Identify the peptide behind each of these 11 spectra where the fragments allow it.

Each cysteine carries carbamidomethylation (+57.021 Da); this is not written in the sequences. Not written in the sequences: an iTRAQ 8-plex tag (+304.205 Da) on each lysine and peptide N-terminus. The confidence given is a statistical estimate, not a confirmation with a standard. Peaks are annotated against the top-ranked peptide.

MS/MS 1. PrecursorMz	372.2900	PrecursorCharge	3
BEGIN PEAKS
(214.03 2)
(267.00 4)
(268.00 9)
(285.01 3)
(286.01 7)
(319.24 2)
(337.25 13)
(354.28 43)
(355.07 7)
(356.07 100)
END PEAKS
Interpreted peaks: no ion series assigned
Leading candidate: no confident match

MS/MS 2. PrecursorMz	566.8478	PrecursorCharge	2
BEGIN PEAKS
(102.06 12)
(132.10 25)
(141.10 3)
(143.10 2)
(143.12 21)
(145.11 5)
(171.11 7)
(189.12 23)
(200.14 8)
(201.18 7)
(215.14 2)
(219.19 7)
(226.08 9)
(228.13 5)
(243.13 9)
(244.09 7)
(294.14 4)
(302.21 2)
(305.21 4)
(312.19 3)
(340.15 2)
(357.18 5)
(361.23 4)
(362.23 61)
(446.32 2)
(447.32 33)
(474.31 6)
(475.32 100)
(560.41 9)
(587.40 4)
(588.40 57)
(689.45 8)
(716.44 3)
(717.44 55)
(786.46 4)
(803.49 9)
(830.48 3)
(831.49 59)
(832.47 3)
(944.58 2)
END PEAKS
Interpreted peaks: 132.10 [y1 +L], 189.12 [y2 +G], 302.21 [y3 +L], 362.23 [b1 +G], 475.32 [b2 +I], 588.40 [b3 +L], 717.44 [b4 +E], 831.49 [b5 +N], 944.58 [b6 +L], 171.11 [y2-H2O], 447.32 [a2], 560.41 [a3], 689.45 [a4], 803.49 [a5], 200.14 [int. NL-CO], 215.14 [int. LE-CO], 226.08 [int. EN-H2O], 228.13 [int. NL], 243.13 [int. LE], 244.09 [int. EN], 357.18 [int. LEN], 102.06 [imm. E], 305.21 [cleaved tag]
Leading candidate: GILENLGL
Probability: 0.95
Precursor error: +0.4 ppm

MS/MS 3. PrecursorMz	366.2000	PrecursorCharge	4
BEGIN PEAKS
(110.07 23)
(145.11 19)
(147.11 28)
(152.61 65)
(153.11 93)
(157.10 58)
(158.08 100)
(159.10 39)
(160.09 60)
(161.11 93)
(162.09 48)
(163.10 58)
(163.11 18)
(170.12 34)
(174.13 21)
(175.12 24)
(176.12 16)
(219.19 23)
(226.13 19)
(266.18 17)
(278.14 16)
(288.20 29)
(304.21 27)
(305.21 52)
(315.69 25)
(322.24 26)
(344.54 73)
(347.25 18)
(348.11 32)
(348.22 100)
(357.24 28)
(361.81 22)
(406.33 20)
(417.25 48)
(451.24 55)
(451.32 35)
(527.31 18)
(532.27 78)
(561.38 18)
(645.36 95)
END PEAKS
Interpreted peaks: no ion series assigned
Leading candidate: none found

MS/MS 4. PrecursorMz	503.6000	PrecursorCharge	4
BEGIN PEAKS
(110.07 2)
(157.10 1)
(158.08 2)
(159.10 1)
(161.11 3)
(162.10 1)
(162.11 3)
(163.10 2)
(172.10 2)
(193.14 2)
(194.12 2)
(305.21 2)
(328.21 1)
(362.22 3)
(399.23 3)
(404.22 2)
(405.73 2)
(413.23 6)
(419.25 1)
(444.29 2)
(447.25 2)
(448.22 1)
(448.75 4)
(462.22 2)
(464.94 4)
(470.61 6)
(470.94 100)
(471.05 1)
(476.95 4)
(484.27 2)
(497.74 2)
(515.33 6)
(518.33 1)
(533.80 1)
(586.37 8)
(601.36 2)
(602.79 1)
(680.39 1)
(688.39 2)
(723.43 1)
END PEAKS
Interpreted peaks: no ion series assigned
Leading candidate: unassigned

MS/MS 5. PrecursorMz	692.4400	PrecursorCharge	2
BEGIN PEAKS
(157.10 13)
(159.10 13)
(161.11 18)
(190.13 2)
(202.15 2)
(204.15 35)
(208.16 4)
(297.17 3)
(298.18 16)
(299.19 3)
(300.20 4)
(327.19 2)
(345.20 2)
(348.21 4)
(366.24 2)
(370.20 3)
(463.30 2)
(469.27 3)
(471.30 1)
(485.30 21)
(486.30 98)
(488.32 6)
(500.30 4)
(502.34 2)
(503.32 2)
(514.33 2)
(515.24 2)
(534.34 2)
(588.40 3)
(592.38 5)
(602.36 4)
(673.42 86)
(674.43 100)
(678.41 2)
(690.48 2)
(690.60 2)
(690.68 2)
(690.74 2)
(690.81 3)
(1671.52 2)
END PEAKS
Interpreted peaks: no ion series assigned
Leading candidate: none found

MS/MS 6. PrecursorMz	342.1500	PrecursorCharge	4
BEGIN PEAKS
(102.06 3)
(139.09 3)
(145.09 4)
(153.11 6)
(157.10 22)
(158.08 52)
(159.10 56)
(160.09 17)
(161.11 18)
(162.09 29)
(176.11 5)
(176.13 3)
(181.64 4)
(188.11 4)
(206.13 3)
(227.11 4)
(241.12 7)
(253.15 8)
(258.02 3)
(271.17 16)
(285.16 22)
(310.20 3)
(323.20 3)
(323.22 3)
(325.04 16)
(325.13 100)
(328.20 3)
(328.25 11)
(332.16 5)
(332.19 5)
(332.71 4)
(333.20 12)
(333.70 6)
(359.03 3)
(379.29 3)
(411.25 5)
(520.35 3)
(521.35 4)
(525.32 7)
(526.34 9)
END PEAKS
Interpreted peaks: no ion series assigned
Leading candidate: unknown

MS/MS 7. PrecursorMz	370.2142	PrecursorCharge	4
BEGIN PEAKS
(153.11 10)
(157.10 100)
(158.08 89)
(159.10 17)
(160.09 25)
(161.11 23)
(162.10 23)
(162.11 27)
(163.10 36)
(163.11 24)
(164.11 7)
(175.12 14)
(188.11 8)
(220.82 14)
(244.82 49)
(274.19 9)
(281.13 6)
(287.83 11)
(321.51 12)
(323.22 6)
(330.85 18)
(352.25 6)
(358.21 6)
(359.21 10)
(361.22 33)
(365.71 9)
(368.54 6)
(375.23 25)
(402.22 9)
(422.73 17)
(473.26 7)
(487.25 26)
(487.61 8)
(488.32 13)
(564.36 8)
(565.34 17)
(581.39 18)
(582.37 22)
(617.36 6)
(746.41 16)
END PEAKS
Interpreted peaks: 175.12 [y1 +R], 274.19 [y2 +V], 375.23 [y3 +T], 488.32 [y4 +L], 617.36 [y5 +E], 746.41 [y6 +E], 244.82 [b3+++ +RRD], 287.83 [b4+++ +E], 330.85 [b5+++ +E], 368.54 [b6+++ +L], 402.22 [b7+++ +T], 358.21 [y3-NH3], 422.73 [b4-NH3++], 487.25 [b5-NH3++], 365.71 [parent-H2O++++]
Leading candidate: RRDEELTVR
Probability: 0.80

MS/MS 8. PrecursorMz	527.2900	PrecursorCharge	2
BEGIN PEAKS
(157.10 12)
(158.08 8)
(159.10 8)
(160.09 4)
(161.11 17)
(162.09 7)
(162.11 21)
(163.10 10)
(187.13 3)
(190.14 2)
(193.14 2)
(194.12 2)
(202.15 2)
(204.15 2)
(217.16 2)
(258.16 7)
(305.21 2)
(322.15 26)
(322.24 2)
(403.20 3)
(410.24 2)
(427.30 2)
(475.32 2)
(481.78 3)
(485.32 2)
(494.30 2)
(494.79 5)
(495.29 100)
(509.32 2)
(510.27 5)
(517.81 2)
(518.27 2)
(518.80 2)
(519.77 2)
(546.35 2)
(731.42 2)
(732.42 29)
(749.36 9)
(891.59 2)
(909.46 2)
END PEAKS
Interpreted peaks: no ion series assigned
Leading candidate: unidentified

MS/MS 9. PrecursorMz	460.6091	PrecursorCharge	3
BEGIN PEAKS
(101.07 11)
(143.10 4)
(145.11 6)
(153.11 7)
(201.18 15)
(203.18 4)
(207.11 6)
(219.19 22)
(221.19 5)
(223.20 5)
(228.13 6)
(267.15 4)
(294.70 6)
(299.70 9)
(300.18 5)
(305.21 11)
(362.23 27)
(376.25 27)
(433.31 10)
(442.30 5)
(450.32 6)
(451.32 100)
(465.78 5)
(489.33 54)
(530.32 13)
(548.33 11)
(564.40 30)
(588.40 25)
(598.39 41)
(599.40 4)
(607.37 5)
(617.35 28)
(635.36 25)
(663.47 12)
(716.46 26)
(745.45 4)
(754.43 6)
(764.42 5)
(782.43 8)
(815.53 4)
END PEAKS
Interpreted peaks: 451.32 [y1 +K], 598.39 [y2 +F], 299.70 [y2++], 745.45 [y3 +F], 362.23 [b1 +G], 548.33 [b3 +VS], 635.36 [b4 +S], 782.43 [b5 +F], 530.32 [b3-H2O], 617.35 [b4-H2O], 764.42 [b5-H2O], 433.31 [a2], 607.37 [a4], 754.43 [a5], 305.21 [cleaved tag]
Leading candidate: GVSSFFK
Probability: 0.80

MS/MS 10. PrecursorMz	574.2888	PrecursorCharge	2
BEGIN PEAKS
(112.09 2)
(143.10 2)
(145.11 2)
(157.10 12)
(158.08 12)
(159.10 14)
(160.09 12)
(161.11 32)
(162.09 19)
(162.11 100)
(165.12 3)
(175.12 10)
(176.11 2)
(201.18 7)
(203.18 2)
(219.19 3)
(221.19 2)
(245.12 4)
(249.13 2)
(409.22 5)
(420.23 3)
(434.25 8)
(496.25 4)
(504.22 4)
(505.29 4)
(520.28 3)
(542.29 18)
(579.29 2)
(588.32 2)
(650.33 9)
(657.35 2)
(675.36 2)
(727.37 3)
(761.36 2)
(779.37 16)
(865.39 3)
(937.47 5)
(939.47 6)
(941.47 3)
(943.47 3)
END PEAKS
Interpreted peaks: 175.12 [y1 +R], 409.22 [y3 +FS], 496.25 [y4 +S], 434.25 [b1 +E], 505.29 [b2 +A], 245.12 [y2-NH3], 579.29 [y5-CH4SO], 650.33 [y6-CH4SO], 675.36 [b4-CH4SO], 542.29 [parent-CH4SO++], 112.09 [imm. R-NH3]
Leading candidate: EAM[Oxidation]SFSR
Probability: 0.80

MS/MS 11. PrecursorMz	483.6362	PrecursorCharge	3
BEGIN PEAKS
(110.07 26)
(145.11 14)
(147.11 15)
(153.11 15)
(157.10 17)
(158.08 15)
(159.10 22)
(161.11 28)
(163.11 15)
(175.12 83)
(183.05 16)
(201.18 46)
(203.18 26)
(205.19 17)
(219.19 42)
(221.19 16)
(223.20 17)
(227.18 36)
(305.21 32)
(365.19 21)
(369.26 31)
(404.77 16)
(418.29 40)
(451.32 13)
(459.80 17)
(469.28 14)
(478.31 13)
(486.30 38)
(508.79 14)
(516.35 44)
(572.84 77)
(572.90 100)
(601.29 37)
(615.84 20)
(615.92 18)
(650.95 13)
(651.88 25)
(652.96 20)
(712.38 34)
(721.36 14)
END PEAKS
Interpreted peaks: 175.12 [y1 +R], 712.38 [y6], 369.26 [b1++ +K], 404.77 [b2++ +A], 478.31 [b3++ +F]
Leading candidate: KAFFTAR
Probability: 0.35

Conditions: Organism: Phaeodactylum tricornutum. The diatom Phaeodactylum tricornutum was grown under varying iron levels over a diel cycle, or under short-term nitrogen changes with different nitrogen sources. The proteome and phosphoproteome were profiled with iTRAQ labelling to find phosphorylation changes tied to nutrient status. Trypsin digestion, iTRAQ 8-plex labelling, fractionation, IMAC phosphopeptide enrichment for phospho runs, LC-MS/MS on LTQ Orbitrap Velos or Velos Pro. Digested with trypsin. Instrument of acquisition: LTQ Orbitrap Velos.